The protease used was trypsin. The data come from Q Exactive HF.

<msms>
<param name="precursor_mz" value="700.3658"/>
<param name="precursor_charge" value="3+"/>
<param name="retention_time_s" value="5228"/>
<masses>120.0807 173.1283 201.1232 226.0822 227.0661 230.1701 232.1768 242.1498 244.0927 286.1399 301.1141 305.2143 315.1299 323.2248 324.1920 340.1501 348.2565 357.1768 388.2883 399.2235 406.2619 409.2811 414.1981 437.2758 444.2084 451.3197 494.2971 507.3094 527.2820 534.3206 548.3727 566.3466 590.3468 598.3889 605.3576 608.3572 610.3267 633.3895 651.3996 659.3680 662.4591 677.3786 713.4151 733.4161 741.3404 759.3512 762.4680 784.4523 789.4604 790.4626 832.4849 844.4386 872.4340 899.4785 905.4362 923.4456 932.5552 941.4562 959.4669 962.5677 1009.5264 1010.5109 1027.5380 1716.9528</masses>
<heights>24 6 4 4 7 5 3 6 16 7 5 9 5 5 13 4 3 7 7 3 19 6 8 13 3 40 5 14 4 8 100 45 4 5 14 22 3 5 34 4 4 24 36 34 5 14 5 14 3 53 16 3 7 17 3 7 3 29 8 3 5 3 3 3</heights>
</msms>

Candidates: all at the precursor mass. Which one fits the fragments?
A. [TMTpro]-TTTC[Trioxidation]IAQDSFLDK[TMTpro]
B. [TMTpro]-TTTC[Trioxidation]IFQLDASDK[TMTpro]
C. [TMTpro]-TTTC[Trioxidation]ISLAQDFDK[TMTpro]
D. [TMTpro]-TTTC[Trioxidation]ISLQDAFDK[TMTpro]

D. b and y ion matches: 7 for A, 7 for B, 10 for C and 12 for D.

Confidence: 0.90
Identified fragments: 120.08 -> F immonium | 305.21 -> whole tag | 315.13 -> int. QDA | 357.18 -> int. LQD | 406.26 -> b1 | 444.21 -> int. SLQD | 451.32 -> y1 | 507.31 -> b2 | 566.35 -> y2 | 590.35 -> b3-H2O | 608.36 -> b3 | 713.42 -> y3 | 741.34 -> b4-H2O | 759.35 -> b4 | 784.45 -> y4 | 844.44 -> a5 | 872.43 -> b5 | 899.48 -> y5 | 941.46 -> b6-H2O | 959.47 -> b6 | 1009.53 -> y6-H2O | 1010.51 -> y6-NH3 | 1027.54 -> y6